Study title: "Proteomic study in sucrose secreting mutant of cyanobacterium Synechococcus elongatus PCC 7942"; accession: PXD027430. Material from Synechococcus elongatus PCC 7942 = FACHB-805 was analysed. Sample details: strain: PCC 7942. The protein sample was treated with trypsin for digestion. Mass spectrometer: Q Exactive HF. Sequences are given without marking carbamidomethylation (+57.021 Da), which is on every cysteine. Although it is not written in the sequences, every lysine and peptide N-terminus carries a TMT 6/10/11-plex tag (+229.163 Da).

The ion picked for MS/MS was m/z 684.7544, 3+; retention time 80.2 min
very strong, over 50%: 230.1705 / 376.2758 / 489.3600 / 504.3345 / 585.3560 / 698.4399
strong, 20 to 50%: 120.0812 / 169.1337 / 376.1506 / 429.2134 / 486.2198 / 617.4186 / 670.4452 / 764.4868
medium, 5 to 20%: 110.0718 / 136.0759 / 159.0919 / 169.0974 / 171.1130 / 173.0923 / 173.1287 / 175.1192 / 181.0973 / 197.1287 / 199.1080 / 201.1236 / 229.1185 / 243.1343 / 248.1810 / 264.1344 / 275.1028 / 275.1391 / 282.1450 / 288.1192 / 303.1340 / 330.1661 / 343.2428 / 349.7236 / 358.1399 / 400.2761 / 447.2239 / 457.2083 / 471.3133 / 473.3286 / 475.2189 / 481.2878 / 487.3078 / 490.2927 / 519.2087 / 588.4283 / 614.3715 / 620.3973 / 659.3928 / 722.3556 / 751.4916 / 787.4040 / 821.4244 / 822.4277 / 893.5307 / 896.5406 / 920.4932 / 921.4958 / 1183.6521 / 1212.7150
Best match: GLANLPTTADALPVLK [confident]
Modifications: only the fixed ones
Calculated monoisotopic mass: 2051.2396 Da
Error: +0.9 ppm
Share of listed intensity explained: 43%
Cleavages seen: 10 of 15
Observed mass: 2051.241 Da
Order not fixed by the main ion series: G1-L2, P6-T7, T8-D10, A11-L12
Fragment assignments:
376.2758 → y1+
489.3600 → y2+
588.4283 → y3+
343.2428 → y4++
400.2761 → b2+
471.3133 → b3+
585.3560 → b4+
698.4399 → b5+
896.5406 → b7+
1183.6521 → b10+
670.4452 → a5+
288.1192 → int. TAD
486.2198 → int. PTTAD
230.1705 → intact tag
Likely co-fragmented peptide: TEFDVVLEEVPADK/3 at m/z 683.71, with y4+ 659.3928, b4+ 722.3556, b5+ 821.4244, b6+ 920.4932